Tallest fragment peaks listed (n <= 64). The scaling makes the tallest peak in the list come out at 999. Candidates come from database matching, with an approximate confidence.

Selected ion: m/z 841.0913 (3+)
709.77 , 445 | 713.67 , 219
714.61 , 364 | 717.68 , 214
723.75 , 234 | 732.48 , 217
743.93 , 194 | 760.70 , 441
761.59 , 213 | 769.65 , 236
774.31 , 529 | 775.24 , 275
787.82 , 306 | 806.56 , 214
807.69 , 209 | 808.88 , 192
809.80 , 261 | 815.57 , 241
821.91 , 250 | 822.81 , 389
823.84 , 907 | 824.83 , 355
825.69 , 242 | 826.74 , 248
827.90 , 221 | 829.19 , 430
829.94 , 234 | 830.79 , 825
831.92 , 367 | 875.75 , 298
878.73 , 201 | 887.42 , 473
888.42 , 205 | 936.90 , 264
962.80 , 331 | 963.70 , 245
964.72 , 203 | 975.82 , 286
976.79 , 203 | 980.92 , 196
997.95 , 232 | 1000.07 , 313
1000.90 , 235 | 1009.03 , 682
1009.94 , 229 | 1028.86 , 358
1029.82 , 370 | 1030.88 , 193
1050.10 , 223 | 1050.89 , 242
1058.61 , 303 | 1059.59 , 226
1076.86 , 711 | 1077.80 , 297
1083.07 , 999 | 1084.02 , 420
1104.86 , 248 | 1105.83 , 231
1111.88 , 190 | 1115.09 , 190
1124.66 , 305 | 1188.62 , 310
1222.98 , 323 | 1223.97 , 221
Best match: ENYVGSVLLENQVNSDPIQQFK
Match confidence: highly likely
Not ruled out: -
Mods: none | Theoretical neutral mass: 2520.2496 Da | Mass error: +1.0 ppm | Intensity explained: 31% | Bond coverage: 10 of 21 | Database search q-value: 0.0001 | Precursor neutral mass: 2520.252 Da
Interpreted peaks:
709.77 , 445 y12^2 | 713.67 , 219 ?
714.61 , 364 ? | 717.68 , 214 ?
723.75 , 234 b13^2 | 732.48 , 217 ?
743.93 , 194 ? | 760.70 , 441 y6
761.59 , 213 y6+i | 769.65 , 236 ?
774.31 , 529 y13^2 | 775.24 , 275 ?
787.82 , 306 ? | 806.56 , 214 ?
807.69 , 209 ? | 808.88 , 192 ?
809.80 , 261 ? | 815.57 , 241 ?
821.91 , 250 ? | 822.81 , 389 ?
823.84 , 907 ? | 824.83 , 355 ?
825.69 , 242 ? | 826.74 , 248 ?
827.90 , 221 ? | 829.19 , 430 ?
829.94 , 234 ? | 830.79 , 825 y14^2
831.92 , 367 ? | 875.75 , 298 y7
878.73 , 201 ? | 887.42 , 473 y15^2
888.42 , 205 ? | 936.90 , 264 y16^2
962.80 , 331 y8 | 963.70 , 245 y8+i
964.72 , 203 ? | 975.82 , 286 b9
976.79 , 203 b9+i | 980.92 , 196 ?
997.95 , 232 ? | 1000.07 , 313 ?
1000.90 , 235 ? | 1009.03 , 682 ?
1009.94 , 229 ? | 1028.86 , 358 ?
1029.82 , 370 ? | 1030.88 , 193 ?
1050.10 , 223 ? | 1050.89 , 242 b19^2
1058.61 , 303 ? | 1059.59 , 226 ?
1076.86 , 711 y9 | 1077.80 , 297 y9+i
1083.07 , 999 ? | 1084.02 , 420 ?
1104.86 , 248 b10 | 1105.83 , 231 ?
1111.88 , 190 ? | 1115.09 , 190 ?
1124.66 , 305 ? | 1188.62 , 310 ?
1222.98 , 323 ? | 1223.97 , 221 ?

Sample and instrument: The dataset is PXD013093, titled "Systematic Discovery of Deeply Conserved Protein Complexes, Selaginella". The sample was obtained from Selaginella moellendorffii. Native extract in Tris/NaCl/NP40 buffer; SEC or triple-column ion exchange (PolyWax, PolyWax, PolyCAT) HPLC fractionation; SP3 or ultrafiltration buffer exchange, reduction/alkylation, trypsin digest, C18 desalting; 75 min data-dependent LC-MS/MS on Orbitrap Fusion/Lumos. Recorded for this sample: run type: fraction series; material: green tissue; extract: native protein extract, size exclusion chromatography; fraction: SEC fraction 20. Digestion: trypsin. The measurements were made on Orbitrap Fusion Lumos. MS2 resolution: low (0.5 m/z tolerance).